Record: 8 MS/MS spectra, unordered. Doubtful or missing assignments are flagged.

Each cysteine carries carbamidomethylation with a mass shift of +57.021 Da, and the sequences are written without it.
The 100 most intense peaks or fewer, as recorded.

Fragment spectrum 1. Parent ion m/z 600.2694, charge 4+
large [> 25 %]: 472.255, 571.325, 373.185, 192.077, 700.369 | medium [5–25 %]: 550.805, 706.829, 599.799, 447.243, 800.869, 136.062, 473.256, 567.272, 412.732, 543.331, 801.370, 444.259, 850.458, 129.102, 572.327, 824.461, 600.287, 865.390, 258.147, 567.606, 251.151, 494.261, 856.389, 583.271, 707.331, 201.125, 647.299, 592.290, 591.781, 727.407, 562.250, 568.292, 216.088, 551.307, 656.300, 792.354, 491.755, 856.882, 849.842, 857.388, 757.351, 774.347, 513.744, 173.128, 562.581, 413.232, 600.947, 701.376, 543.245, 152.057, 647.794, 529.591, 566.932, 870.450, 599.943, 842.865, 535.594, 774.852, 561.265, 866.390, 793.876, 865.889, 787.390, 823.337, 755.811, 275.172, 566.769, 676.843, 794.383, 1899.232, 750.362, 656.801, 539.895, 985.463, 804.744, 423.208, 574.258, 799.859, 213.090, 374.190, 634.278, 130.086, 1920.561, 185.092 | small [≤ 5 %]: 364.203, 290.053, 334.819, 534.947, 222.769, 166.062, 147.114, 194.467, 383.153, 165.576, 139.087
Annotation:
m/z 147.114: y1 +K
m/z 275.172: y2 +Q
m/z 870.450: y7
m/z 985.463: y8 +D
m/z 755.811: y12^2
m/z 849.842: y14^2 +ST
m/z 373.185: b3 +RSE
m/z 472.255: b4 +V
m/z 571.325: b5 +V
m/z 700.369: b6 +E
m/z 787.390: b7 +S
m/z 129.102: y1-H2O
m/z 130.086: y1-NH3
m/z 258.147: y2-NH3
m/z 591.781: y10-H3PO4^2
m/z 656.300: y11-H3PO4^2
m/z 706.829: y12-H3PO4^2
m/z 757.351: y13-H3PO4^2
m/z 800.869: y14-H3PO4^2
m/z 865.390: y15-H3PO4^2
m/z 634.278: b11-H2O^2
m/z 444.259: a4
m/z 543.331: a5
m/z 374.190: b3 13C
m/z 473.256: b4 13C
m/z 572.327: b5 13C
m/z 592.290: y10-H3PO4^2 13C
m/z 656.801: y11-H3PO4^2 13C
m/z 701.376: b6 13C
m/z 707.331: y12-H3PO4^2 13C
m/z 801.370: y14-H3PO4^2 13C
m/z 865.889: y15-H3PO4^2 13C
m/z 866.390: y15-H3PO4^2 13C2
Top candidate: RSEVVESTTES[Phospho]QDKENSHQK (prob. 90%); or RSEVVESTTESQDKENS[Phospho]HQK (prob. 10%)

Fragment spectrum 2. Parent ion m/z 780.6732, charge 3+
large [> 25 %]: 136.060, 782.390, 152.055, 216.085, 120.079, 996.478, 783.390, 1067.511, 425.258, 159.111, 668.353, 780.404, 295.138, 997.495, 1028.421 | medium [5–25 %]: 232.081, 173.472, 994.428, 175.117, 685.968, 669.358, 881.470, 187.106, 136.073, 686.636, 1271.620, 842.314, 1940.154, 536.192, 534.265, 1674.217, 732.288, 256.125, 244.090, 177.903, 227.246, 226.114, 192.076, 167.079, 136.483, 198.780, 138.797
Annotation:
m/z 175.117: y1 +R
m/z 425.258: y3 +HL
m/z 668.353: y5 +GW
m/z 782.390: y6 +N
m/z 881.470: y7 +V
m/z 996.478: y8 +D
m/z 1067.511: y9 +A
m/z 534.265: y9^2
m/z 1271.620: y11 +GF
m/z 187.106: b2 +SV
m/z 256.125: b3-H3PO4
m/z 1028.421: b11-H3PO4
m/z 159.111: a2
m/z 226.114: internal PQ
m/z 120.079: Imm-F
m/z 669.358: y5 13C
m/z 783.390: y6 13C
m/z 997.495: y8 13C
Top candidate: SVS[Phospho]PQNSDSSGFADVNGWHLR (prob. 70%); or SVSPQNS[Phospho]DSSGFADVNGWHLR (prob. 10%); or SVSPQNSDSS[Phospho]GFADVNGWHLR (prob. 10%); or SVSPQNSDS[Phospho]SGFADVNGWHLR (prob. 10%)

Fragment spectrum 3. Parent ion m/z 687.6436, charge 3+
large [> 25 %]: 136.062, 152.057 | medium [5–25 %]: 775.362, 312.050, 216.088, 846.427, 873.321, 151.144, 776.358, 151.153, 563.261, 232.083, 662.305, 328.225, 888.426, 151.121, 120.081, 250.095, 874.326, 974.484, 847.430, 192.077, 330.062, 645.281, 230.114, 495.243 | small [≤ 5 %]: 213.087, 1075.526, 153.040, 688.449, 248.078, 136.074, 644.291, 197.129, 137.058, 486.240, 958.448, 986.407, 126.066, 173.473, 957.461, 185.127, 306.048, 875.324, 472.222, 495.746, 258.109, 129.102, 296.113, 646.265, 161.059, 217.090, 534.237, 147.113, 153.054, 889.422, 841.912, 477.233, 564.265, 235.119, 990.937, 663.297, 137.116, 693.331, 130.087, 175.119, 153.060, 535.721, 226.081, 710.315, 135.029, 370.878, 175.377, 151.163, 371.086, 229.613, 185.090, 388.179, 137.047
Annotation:
m/z 147.113: y1 +K
m/z 534.237: y4 +EEE
m/z 662.305: y5 +Q
m/z 846.427: y7 +AI
m/z 974.484: y8 +Q
m/z 1075.526: y9 +T
m/z 873.321: b7
m/z 986.407: b8 +I
m/z 129.102: y1-H2O
m/z 130.087: y1-NH3
m/z 388.179: y3-NH3
m/z 644.291: y5-H2O
m/z 645.281: y5-NH3
m/z 957.461: y8-NH3
m/z 563.261: b5-H3PO4
m/z 888.426: b8-H3PO4
m/z 495.243: b9-H3PO4^2
m/z 535.721: b9-NH3^2
m/z 136.074: Imm-Y
m/z 495.746: b9-H3PO4^2 13C
m/z 564.265: b5-H3PO4 13C
m/z 847.430: y7 13C
m/z 874.326: b7 13C
m/z 875.324: b7 13C2
m/z 889.422: b8-H3PO4 13C
Top candidate: RSYSS[Phospho]PDITQAIQEEEK (prob. 75%); or RSYS[Phospho]SPDITQAIQEEEK (prob. 20%); or RS[Phospho]YSSPDITQAIQEEEK (prob. 5%)

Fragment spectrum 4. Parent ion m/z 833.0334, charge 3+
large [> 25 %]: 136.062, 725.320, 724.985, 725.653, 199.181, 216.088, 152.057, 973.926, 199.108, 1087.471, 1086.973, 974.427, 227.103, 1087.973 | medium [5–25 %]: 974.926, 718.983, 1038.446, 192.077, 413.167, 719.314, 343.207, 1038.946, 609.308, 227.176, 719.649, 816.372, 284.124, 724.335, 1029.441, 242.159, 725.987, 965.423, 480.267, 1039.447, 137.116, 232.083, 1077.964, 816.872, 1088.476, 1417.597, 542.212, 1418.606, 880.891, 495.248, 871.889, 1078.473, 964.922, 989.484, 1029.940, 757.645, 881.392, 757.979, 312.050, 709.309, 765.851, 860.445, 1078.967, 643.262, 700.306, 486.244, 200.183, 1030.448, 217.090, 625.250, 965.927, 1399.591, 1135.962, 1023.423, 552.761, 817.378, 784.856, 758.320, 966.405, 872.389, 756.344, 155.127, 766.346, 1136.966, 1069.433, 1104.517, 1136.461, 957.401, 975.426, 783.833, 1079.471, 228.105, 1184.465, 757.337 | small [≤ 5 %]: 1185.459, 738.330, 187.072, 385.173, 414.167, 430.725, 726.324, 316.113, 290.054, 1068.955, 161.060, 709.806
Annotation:
m/z 155.127: y1 +K[Label:13C(6)15N(2)]
m/z 242.159: y2 +S
m/z 343.207: y3 +T
m/z 480.267: y4 +H
m/z 609.308: y5 +E
m/z 724.335: y6 +D
m/z 860.445: y7 +K[Label:13C(6)15N(2)]
m/z 430.725: y7^2
m/z 989.484: y8 +E
m/z 495.248: y8^2
m/z 1104.517: y9 +D
m/z 552.761: y9^2
m/z 1135.962: y19^2
m/z 757.645: y19^3
m/z 227.176: b2 +LL
m/z 137.116: y1-H2O
m/z 486.244: y8-H2O^2
m/z 1417.597: y12-H3PO4
m/z 709.309: y12-H3PO4^2
m/z 765.851: y13-H3PO4^2
m/z 816.372: y14-H3PO4^2
m/z 880.891: y15-H3PO4^2
m/z 973.926: y17-H3PO4^2
m/z 1038.446: y18-H3PO4^2
m/z 1086.973: y19-H3PO4^2
m/z 1069.433: b18-NH3^2
m/z 199.181: a2
m/z 284.124: internal PEG
m/z 316.113: internal EGE
m/z 413.167: internal PEGE
m/z 542.212: internal PEGEE
m/z 643.262: internal PEGEET
m/z 200.183: a2 13C
m/z 414.167: internal PEGE 13C
m/z 709.806: y12-H3PO4^2 13C
m/z 757.979: y19^3 13C
m/z 758.320: y19^3 13C2
m/z 766.346: y13-H3PO4^2 13C
m/z 816.872: y14-H3PO4^2 13C
m/z 817.378: y14-H3PO4^2 13C2
m/z 881.392: y15-H3PO4^2 13C
m/z 974.427: y17-H3PO4^2 13C
m/z 974.926: y17-H3PO4^2 13C2
m/z 975.426: y17-H3PO4^2 13C3
m/z 1038.946: y18-H3PO4^2 13C
m/z 1039.447: y18-H3PO4^2 13C2
m/z 1087.471: y19-H3PO4^2 13C
m/z 1087.973: y19-H3PO4^2 13C2
m/z 1088.476: y19-H3PO4^2 13C3
m/z 1136.461: y19^2 13C
m/z 1136.966: y19^2 13C2
m/z 1418.606: y12-H3PO4 13C
Top candidate: LLPEGEETLES[Phospho]DDEK[Label:13C(6)15N(2)]DEHTSK[Label:13C(6)15N(2)] (prob. 98%)

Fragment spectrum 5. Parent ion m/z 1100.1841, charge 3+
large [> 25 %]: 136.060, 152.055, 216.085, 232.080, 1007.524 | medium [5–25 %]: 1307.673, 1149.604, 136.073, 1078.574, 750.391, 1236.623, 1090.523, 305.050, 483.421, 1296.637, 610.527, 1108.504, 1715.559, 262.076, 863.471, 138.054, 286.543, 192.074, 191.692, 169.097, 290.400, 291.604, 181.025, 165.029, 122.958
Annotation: none
Top candidate: no reliable match

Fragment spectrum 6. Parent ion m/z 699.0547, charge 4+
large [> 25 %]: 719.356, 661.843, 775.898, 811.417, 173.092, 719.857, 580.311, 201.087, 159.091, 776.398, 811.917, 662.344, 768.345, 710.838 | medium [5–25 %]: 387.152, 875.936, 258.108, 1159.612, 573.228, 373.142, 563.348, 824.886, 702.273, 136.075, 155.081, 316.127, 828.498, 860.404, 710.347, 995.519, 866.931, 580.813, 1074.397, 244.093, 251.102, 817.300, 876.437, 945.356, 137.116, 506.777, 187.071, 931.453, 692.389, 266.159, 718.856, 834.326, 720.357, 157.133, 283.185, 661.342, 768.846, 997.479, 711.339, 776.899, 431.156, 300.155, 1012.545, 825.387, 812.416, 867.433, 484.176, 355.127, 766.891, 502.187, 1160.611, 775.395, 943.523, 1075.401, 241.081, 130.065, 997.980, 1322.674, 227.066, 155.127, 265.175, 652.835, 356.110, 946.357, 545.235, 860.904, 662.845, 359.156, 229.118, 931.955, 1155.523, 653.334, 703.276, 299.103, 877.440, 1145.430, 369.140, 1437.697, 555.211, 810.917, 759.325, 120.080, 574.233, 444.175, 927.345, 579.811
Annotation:
m/z 155.127: y1 +K[Label:13C(6)15N(2)]
m/z 283.185: y2 +Q
m/z 563.348: y5 +SGK[Label:13C(6)15N(2)]
m/z 692.389: y6 +E
m/z 828.498: y7 +K[Label:13C(6)15N(2)]
m/z 943.523: y8 +D
m/z 710.838: y11^2 +YFS[Phospho]
m/z 768.345: y12^2 +D
m/z 824.886: y13^2 +L
m/z 860.404: y14^2 +A
m/z 201.087: b2 +AE
m/z 258.108: b3 +G
m/z 387.152: b4 +E
m/z 573.228: b5 +W
m/z 702.273: b6 +E
m/z 817.300: b7 +D
m/z 945.356: b8 +Q
m/z 1074.397: b9 +E
m/z 1145.430: b10 +A
m/z 137.116: y1-H2O
m/z 265.175: y2-H2O
m/z 266.159: y2-NH3
m/z 1012.545: y9-H3PO4
m/z 506.777: y9-H3PO4^2
m/z 1159.612: y10-H3PO4
m/z 580.311: y10-H3PO4^2
m/z 1322.674: y11-H3PO4
m/z 661.843: y11-H3PO4^2
m/z 1437.697: y12-H3PO4
m/z 719.356: y12-H3PO4^2
m/z 775.898: y13-H3PO4^2
m/z 811.417: y14-H3PO4^2
m/z 875.936: y15-H3PO4^2
m/z 997.479: y17-H3PO4^2
m/z 369.140: b4-H2O
m/z 927.345: b8-H2O
m/z 173.092: a2
m/z 359.156: a4
m/z 545.235: a5
m/z 187.071: internal EG
m/z 229.118: internal LD
m/z 244.093: internal DQ
m/z 300.155: internal ALD
m/z 316.127: internal EW
m/z 431.156: internal WED
m/z 444.175: internal DQEA
m/z 502.187: internal EGEW
m/z 120.080: Imm-F
m/z 136.075: Imm-Y
m/z 159.091: Imm-W
m/z 574.233: b5 13C
m/z 580.813: y10-H3PO4^2 13C
m/z 662.344: y11-H3PO4^2 13C
m/z 662.845: y11-H3PO4^2 13C2
m/z 703.276: b6 13C
m/z 711.339: y11^2 13C
m/z 719.857: y12-H3PO4^2 13C
m/z 720.357: y12-H3PO4^2 13C2
m/z 768.846: y12^2 13C
m/z 776.398: y13-H3PO4^2 13C
m/z 776.899: y13-H3PO4^2 13C2
m/z 811.917: y14-H3PO4^2 13C
m/z 812.416: y14-H3PO4^2 13C2
m/z 825.387: y13^2 13C
m/z 860.904: y14^2 13C
m/z 876.437: y15-H3PO4^2 13C
m/z 946.357: b8 13C
m/z 997.980: y17-H3PO4^2 13C
m/z 1075.401: b9 13C
m/z 1160.611: y10-H3PO4 13C
Top candidate: AEGEWEDQEALDYFS[Phospho]DK[Label:13C(6)15N(2)]ESGK[Label:13C(6)15N(2)]QK[Label:13C(6)15N(2)] (prob. 99%)

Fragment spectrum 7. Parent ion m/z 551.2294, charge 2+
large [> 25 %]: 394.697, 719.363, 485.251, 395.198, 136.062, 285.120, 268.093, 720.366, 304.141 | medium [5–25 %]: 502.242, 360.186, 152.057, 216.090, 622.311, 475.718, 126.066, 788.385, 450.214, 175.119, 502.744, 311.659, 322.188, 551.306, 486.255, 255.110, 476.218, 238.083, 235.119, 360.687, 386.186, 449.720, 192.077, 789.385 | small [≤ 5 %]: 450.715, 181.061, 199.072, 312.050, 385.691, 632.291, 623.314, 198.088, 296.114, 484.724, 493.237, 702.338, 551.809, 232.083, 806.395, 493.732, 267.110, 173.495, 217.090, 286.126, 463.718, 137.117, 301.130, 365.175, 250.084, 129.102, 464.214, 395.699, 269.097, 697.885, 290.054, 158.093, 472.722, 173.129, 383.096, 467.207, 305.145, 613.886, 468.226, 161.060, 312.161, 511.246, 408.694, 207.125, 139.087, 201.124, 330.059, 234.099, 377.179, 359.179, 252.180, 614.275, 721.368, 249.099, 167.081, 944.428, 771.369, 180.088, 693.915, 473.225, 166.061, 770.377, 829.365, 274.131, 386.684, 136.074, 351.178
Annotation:
m/z 175.119: y1 +R
m/z 322.188: y2 +F
m/z 485.251: y3 +Y
m/z 622.311: y4 +H
m/z 311.659: y4^2
m/z 719.363: y5 +P
m/z 360.186: y5^2
m/z 383.096: b3 +SQS[Phospho]
m/z 158.093: y1-NH3
m/z 468.226: y3-NH3
m/z 702.338: y5-NH3
m/z 788.385: y6-H3PO4
m/z 394.697: y6-H3PO4^2
m/z 198.088: b2-H2O
m/z 199.072: b2-NH3
m/z 285.120: b3-H3PO4
m/z 829.365: b7-H3PO4
m/z 502.242: precursor-H3PO4^2
m/z 207.125: internal PH-CO
m/z 235.119: internal PH
m/z 301.130: internal HY
m/z 136.074: Imm-Y
m/z 286.126: b3-H3PO4 13C
m/z 312.161: y4^2 13C
m/z 360.687: y5^2 13C
m/z 395.198: y6-H3PO4^2 13C
m/z 395.699: y6-H3PO4^2 13C2
m/z 486.255: y3 13C
m/z 502.744: precursor-H3PO4^2 13C
m/z 623.314: y4 13C
m/z 720.366: y5 13C
m/z 721.368: y5 13C2
m/z 789.385: y6-H3PO4 13C
Top candidate: SQS[Phospho]PHYFR (prob. 99%)

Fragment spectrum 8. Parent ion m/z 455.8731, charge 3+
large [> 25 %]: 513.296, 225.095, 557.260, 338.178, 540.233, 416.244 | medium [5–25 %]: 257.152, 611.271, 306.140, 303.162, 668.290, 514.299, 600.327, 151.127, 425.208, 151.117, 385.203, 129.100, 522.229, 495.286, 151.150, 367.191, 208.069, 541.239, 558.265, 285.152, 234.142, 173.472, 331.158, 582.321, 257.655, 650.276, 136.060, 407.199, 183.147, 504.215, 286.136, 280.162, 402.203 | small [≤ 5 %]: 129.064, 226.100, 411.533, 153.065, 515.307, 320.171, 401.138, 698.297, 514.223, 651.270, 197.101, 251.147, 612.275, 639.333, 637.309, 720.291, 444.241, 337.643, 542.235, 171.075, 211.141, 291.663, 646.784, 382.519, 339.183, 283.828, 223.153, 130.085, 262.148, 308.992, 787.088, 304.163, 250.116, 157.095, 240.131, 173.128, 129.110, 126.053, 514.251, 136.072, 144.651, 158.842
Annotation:
m/z 234.142: y2 +SK
m/z 401.138: y3 +S[Phospho]
m/z 514.223: y4 +L
m/z 611.271: y5 +P
m/z 306.140: y5^2
m/z 698.297: y6 +S
m/z 225.095: b2 +SH
m/z 338.178: b3 +I
m/z 425.208: b4 +S
m/z 540.233: b5 +D
m/z 668.290: b6 +Q
m/z 129.100: y1-H2O
m/z 130.085: y1-NH3
m/z 303.162: y3-H3PO4
m/z 416.244: y4-H3PO4
m/z 513.296: y5-H3PO4
m/z 257.152: y5-H3PO4^2
m/z 600.327: y6-H3PO4
m/z 320.171: b3-H2O
m/z 407.199: b4-H2O
m/z 522.229: b5-H2O
m/z 650.276: b6-H2O
m/z 651.270: b6-NH3
m/z 197.101: a2
m/z 183.147: internal PL-CO
m/z 211.141: internal PL
m/z 223.153: internal HI-CO
m/z 251.147: internal HI
m/z 226.100: b2 13C
m/z 257.655: y5-H3PO4^2 13C
m/z 304.163: y3-H3PO4 13C
m/z 339.183: b3 13C
m/z 514.299: y5-H3PO4 13C
m/z 515.307: y5-H3PO4 13C2
m/z 541.239: b5 13C
m/z 542.235: b5 13C2
m/z 612.275: y5 13C
Top candidate: SHISDQSPLS[Phospho]SK (prob. 80%); or SHISDQSPLSS[Phospho]K (prob. 20%)

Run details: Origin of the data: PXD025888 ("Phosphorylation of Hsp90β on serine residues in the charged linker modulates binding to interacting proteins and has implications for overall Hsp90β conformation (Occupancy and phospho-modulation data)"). The sample material stems from Homo sapiens. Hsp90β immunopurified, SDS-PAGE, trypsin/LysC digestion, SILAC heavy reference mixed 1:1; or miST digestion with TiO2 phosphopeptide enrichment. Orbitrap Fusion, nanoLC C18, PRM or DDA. Analysis was carried out on Orbitrap Fusion.